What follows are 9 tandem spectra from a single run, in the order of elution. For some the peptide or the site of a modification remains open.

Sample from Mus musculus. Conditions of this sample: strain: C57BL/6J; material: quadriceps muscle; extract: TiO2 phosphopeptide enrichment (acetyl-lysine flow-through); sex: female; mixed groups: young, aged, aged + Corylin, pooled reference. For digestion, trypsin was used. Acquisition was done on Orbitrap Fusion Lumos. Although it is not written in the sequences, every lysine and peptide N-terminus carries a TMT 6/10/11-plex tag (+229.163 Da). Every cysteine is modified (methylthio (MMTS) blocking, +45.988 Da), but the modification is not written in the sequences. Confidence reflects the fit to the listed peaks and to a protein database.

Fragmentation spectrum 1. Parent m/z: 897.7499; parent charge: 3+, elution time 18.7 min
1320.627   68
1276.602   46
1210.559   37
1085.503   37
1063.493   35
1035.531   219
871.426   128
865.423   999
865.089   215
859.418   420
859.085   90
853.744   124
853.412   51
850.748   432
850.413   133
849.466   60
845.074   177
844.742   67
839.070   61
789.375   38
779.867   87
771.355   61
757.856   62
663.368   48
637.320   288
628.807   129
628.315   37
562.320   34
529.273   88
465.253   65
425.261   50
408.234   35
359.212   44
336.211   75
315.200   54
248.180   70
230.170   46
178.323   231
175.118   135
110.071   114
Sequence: ERREEQTDTS[Phospho]DGESVTHHIR
Confidence in the match: about even, 55%
Could also be: ERREEQTDT[Phospho]SDGESVTHHIR - less likely, 35%
Same sequence; the site is what is uncertain.
Protein's organism: Mus musculus; Precursor neutral mass: 2690.228 Da
Ions assigned for the leading candidate: 175.12 -> y1; 425.26 -> y3; 562.32 -> y4; 663.37 -> y5; 849.47 -> y7; 1035.53 -> y9; 359.21 -> b1; 336.21 -> b3^2+; 465.25 -> b5^2+; 637.32 -> b8^2+; 408.23 -> y3-17; 1320.63 -> y12-98; 628.32 -> b8-18^2+; 628.81 -> b8-17^2+; 779.87 -> b11-98^2+; 865.09 -> parent-98^3+; 110.07 -> imm(H); 230.17 -> cleaved tag

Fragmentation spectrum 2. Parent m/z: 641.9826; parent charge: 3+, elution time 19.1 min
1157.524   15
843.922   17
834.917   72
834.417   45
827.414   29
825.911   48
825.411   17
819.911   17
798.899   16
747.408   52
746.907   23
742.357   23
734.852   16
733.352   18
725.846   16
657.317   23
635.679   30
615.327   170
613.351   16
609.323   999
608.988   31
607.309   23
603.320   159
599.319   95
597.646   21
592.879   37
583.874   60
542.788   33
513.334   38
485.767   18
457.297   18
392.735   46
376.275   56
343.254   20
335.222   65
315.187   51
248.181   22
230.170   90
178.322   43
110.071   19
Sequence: LNS[Phospho]SENGEDRHK
Confidence in the match: about even, 50%
Could also be: LNSS[Phospho]ENGEDRHK - about even, 45%
Same sequence; the site is what is uncertain.
Protein's organism: Mus musculus; Precursor neutral mass: 1922.926 Da
Ions assigned for the leading candidate: 376.28 -> y1; 513.33 -> y2; 335.22 -> y3^2+; 392.74 -> y4^2+; 485.77 -> y6^2+; 542.79 -> y7^2+; 607.31 -> y8^2+; 343.25 -> b1; 457.30 -> b2; 742.36 -> y11-98^2+; 613.35 -> b4-98; 1157.52 -> b9-98; 657.32 -> b10-98^2+; 725.85 -> b11-98^2+; 609.32 -> parent-98^3+; 110.07 -> imm(H); 230.17 -> cleaved tag

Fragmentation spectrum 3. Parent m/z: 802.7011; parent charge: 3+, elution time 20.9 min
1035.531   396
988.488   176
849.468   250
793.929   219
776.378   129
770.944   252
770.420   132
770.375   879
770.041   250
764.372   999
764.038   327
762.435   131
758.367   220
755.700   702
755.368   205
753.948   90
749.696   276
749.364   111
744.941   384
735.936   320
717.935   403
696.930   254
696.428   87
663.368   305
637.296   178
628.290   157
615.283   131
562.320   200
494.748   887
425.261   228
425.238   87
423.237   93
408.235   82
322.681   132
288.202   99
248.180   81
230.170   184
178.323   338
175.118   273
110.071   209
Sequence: REEQTDT[Phospho]SDGESVTHHIR
Confidence in the match: about even, 55%
Could also be: REEQTDTS[Phospho]DGESVTHHIR - about even, 45%
Same sequence; the site is what is uncertain.
Protein's organism: Mus musculus; Precursor neutral mass: 2405.081 Da
Ions assigned for the leading candidate: 175.12 -> y1; 288.20 -> y2; 425.26 -> y3; 562.32 -> y4; 663.37 -> y5; 762.44 -> y6; 849.47 -> y7; 425.24 -> y7^2+; 1035.53 -> y9; 322.68 -> b3^2+; 988.49 -> b6; 494.75 -> b6^2+; 408.24 -> y3-17; 637.30 -> b9-98^2+; 770.04 -> parent-98^3+; 110.07 -> imm(H); 230.17 -> cleaved tag

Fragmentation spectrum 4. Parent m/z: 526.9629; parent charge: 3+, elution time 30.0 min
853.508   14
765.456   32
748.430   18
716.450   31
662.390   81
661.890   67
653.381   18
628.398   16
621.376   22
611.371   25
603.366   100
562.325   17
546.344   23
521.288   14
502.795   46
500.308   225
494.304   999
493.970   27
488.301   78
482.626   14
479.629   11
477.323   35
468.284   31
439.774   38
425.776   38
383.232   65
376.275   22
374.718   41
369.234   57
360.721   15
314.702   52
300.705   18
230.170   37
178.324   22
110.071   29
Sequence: RIEHLGS[Phospho]TK
Confidence in the match: almost certain, 99%
Could also be: none in contention
Mods: phosphorylation on S7; Precursor error: -1.8 ppm; Backbone bonds with an ion: 6 of 8; Protein's organism: Mus musculus; Precursor neutral mass: 1577.867 Da
Ions assigned: 376.28 -> y1; 477.32 -> y2; 628.40 -> b3; 314.70 -> b3^2+; 765.46 -> b4; 383.23 -> b4^2+; 439.77 -> b5^2+; 468.28 -> b6^2+; 546.34 -> y3-98; 603.37 -> y4-98; 716.45 -> y5-98; 853.51 -> y6-98; 611.37 -> b3-17; 748.43 -> b4-17; 374.72 -> b4-17^2+; 502.80 -> b7-98^2+; 494.30 -> parent-98^3+; 521.29 -> parent-17^3+; 110.07 -> imm(H); 230.17 -> cleaved tag

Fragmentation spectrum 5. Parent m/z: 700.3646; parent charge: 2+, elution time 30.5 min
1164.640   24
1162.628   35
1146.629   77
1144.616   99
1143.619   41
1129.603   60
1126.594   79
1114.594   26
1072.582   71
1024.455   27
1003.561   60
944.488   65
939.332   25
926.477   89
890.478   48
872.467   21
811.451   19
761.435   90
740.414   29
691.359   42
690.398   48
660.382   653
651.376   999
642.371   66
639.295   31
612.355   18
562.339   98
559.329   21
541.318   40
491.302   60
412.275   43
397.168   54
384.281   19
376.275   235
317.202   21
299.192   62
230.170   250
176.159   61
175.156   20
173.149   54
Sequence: S[Phospho]LEAQADK
Confidence in the match: almost certain, 99%
Could also be: none in contention
Mods: phosphorylation on S1; Precursor error: -1.1 ppm; Backbone bonds with an ion: 7 of 7; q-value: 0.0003; Protein's organism: Mus musculus; Precursor neutral mass: 1398.715 Da
Ions assigned: 376.28 -> y1; 491.30 -> y2; 562.34 -> y3; 690.40 -> y4; 761.44 -> y5; 890.48 -> y6; 1003.56 -> y7; 397.17 -> b1; 639.30 -> b3; 1024.46 -> b7; 872.47 -> y6-18; 412.28 -> b2-98; 541.32 -> b3-98; 612.36 -> b4-98; 740.41 -> b5-98; 811.45 -> b6-98; 926.48 -> b7-98; 651.38 -> parent-98^2+; 691.36 -> parent-18^2+; 230.17 -> cleaved tag

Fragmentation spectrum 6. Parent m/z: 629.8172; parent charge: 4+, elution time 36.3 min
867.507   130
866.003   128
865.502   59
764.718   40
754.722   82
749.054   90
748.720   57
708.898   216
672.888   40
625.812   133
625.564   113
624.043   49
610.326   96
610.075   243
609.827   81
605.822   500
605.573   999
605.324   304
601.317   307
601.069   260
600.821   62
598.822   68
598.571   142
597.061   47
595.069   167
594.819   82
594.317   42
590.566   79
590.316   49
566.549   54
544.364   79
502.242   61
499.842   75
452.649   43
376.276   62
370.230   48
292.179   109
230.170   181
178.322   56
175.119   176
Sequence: RRNT[Phospho]CNSTEKPEELVR
Confidence in the match: about even, 55%
Could also be: none in contention
Precursor neutral mass: 2515.240 Da
Ions assigned: 175.12 -> y1; 708.90 -> y10^2+; 370.23 -> b4-98^2+; 605.32 -> parent-98^4+; 625.56 -> parent-17^4+; 230.17 -> cleaved tag; 625.81 -> parent-17^4+ M+1

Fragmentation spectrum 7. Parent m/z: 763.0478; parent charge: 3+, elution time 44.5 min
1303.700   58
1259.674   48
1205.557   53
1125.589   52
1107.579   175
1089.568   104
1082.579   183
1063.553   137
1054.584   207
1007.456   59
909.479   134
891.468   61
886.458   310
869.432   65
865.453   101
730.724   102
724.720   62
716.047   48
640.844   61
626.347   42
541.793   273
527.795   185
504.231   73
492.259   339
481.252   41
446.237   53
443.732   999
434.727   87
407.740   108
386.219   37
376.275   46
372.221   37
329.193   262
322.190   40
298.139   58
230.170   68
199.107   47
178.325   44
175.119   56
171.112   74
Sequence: RAGEQDPVPTPAELTS[Phospho]PGR
Confidence in the match: more likely than not, 80%
Could also be: RAGEQDPVPTPAELT[Phospho]SPGR - less likely, 10%
Same sequence; the site is what is uncertain.
Protein's organism: Mus musculus; Precursor neutral mass: 2286.122 Da
Ions assigned for the leading candidate: 175.12 -> y1; 329.19 -> y3; 1007.46 -> y9; 504.23 -> y9^2+; 1205.56 -> y11; 322.19 -> b4^2+; 386.22 -> b5^2+; 886.46 -> b6; 443.73 -> b6^2+; 492.26 -> b7^2+; 1082.58 -> b8; 541.79 -> b8^2+; 640.84 -> b10^2+; 909.48 -> y9-98; 1107.58 -> y11-98; 1303.70 -> y13-98; 626.35 -> b4-17; 869.43 -> b6-17; 434.73 -> b6-18^2+; 1054.58 -> a8; 171.11 -> internal PT-28; 199.11 -> internal PT; 298.14 -> internal PAE; 230.17 -> cleaved tag

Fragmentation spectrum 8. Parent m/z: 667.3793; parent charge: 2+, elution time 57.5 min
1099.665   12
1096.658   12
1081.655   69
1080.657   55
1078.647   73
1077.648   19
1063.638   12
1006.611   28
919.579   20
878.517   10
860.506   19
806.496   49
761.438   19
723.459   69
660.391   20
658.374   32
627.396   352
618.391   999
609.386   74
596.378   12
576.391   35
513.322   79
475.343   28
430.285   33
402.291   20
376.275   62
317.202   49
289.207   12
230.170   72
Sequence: SIT[Phospho]FTVK
Confidence in the match: almost certain, 99%
Could also be: none in contention
Mods: phosphorylation on T3; Precursor error: -1.5 ppm; Backbone bonds with an ion: 6 of 6; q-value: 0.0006; Protein's organism: Mus musculus; Precursor neutral mass: 1332.744 Da
Ions assigned: 376.28 -> y1; 475.34 -> y2; 576.39 -> y3; 723.46 -> y4; 317.20 -> b1; 430.29 -> b2; 806.50 -> y5-98; 919.58 -> y6-98; 513.32 -> b3-98; 660.39 -> b4-98; 761.44 -> b5-98; 860.51 -> b6-98; 289.21 -> a1; 402.29 -> a2; 618.39 -> parent-98^2+; 658.37 -> parent-18^2+; 230.17 -> cleaved tag

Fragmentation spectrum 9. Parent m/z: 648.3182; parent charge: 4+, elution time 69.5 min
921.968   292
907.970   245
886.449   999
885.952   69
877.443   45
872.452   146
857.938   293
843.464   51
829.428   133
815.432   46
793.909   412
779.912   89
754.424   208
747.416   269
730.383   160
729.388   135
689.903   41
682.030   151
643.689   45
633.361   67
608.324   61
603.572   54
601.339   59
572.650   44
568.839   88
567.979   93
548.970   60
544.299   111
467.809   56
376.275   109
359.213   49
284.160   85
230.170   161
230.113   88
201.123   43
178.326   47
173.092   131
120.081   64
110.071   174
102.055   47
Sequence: YKAISDELDHALNDM[Oxidation]TS[Phospho]I
Confidence in the match: more likely than not, 75%
Could also be: YKAISDELDHALNDM[Oxidation]T[Phospho]SI - less likely, 25%
Same sequence; the site is what is uncertain.
Protein's organism: Mus musculus; Precursor neutral mass: 2589.244 Da
Ions assigned for the leading candidate: 467.81 -> b4^2+; 568.84 -> b6^2+; 633.36 -> b7^2+; 689.90 -> b8^2+; 747.42 -> b9^2+; 544.30 -> b10^3+; 567.98 -> b11^3+; 643.69 -> b13^3+; 682.03 -> b14^3+; 201.12 -> y2-98; 102.06 -> imm(E); 110.07 -> imm(H); 230.17 -> cleaved tag